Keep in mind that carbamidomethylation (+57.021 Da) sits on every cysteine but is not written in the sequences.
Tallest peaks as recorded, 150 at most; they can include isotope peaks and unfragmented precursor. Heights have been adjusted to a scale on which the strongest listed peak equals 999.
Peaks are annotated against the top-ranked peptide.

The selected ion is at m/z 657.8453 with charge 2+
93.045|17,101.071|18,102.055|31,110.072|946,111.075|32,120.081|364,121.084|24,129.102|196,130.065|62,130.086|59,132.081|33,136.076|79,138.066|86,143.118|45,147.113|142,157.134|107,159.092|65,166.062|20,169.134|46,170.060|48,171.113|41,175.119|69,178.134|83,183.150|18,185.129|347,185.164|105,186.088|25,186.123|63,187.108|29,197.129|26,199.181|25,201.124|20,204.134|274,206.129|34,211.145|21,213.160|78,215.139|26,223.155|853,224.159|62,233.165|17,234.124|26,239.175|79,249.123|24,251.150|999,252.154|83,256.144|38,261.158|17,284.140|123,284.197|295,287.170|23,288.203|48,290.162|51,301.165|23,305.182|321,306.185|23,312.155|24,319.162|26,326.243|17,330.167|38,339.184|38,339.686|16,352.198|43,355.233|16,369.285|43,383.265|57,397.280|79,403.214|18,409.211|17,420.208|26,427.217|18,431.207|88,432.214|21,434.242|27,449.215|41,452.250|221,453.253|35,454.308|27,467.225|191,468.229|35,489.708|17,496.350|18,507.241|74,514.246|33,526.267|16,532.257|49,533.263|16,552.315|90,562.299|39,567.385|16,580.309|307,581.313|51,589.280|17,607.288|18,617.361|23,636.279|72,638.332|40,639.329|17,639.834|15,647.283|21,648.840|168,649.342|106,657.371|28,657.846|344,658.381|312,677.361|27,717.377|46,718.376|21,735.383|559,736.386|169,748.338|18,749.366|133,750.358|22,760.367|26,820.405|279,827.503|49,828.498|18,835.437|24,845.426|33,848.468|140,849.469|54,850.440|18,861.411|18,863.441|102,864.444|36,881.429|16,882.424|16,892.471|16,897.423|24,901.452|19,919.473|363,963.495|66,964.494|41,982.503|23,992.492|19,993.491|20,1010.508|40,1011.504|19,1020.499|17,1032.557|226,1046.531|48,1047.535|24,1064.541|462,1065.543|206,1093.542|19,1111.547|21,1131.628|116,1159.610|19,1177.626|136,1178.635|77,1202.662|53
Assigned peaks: 110.072 imm H; 111.075 imm H M+1; 120.081 imm F; 121.084 imm F M+1; 129.102 y1-H2O; 130.086 y1-NH3; 147.113 y1; 159.092 imm W; 183.150 int(IP-CO); 186.123 y2-H2O; 187.108 y2-NH3; 197.129 int(LT-H2O); 204.134 y2; 211.145 int(IP); 215.139 int(LT); 223.155 a2; 224.159 a2 M+1; 249.123 int(FT); 251.150 b2; 252.154 b2 M+1; 256.144 int(PW-CO); 284.140 int(PW); 287.170 y3-H2O; 305.182 y3; 306.185 y3 M+1; 312.155 int(LTD-H2O); 330.167 int(LTD); 339.184 b6^2; 339.686 b6^2 M+1; 352.198 b3; 427.217 int(TDIP); 431.207 int(PWF); 432.214 int(PWF) M+1; 434.242 y4-H2O; 449.215 b4-H2O; 452.250 y4; 453.253 y4 M+1; 467.225 b4; 468.229 b4 M+1; 532.257 int(PWFT); 533.263 int(PWFT) M+1; 552.315 a5; 562.299 b5-H2O; 580.309 b5; 581.313 b5 M+1; 589.280 int(PWFTG); 638.332 y5; 648.840 p-H2O^2; 649.342 p-H2O^2 M+1; 657.846 p^2; 677.361 b6; 717.377 y6-H2O; 718.376 y6-H2O M+1; 735.383 y6; 736.386 y6 M+1; 845.426 b7-H2O; 848.468 y7; 849.469 y7 M+1; 863.441 b7; 864.444 b7 M+1; 963.495 y8; 964.494 y8 M+1; 992.492 b8-H2O; 993.491 b8-H2O M+1; 1010.508 b8; 1011.504 b8 M+1; 1046.531 y9-H2O; 1047.535 y9-H2O M+1; 1064.541 y9; 1065.543 y9 M+1; 1093.542 b9-H2O; 1111.547 b9; 1159.610 y10-H2O; 1177.626 y10; 1178.635 y10 M+1
Ranked matches:
* HLTDIPWFTGK [near certain, 99%]
Mods: none
Precursor mass error: -0.6 ppm
Share of listed intensity explained: 68%
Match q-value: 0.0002
Probable second peptide in the scan: IAVIVALESTGDK (2+), giving 185.129 b2; 284.197 b3; 319.162 y3; 397.280 b4; 420.208 y4; 496.350 b5; 507.241 y5; 567.385 b6; 749.366 y7; 820.405 y8; 919.473 y9; 1032.557 y10; 1131.628 y11; 1202.662 y12

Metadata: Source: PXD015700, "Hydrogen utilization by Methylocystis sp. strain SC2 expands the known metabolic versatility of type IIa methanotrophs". The sample material stems from Methylocystis hydrogenophila. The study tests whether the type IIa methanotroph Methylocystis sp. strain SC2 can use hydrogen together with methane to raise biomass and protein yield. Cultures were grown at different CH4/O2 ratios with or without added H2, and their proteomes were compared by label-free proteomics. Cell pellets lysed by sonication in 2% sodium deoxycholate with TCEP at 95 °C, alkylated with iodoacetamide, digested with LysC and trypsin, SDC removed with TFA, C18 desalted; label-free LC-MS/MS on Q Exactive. Sample details: strain: SC2; material: cells. Cleaved with trypsin. Instrument of acquisition: Q Exactive.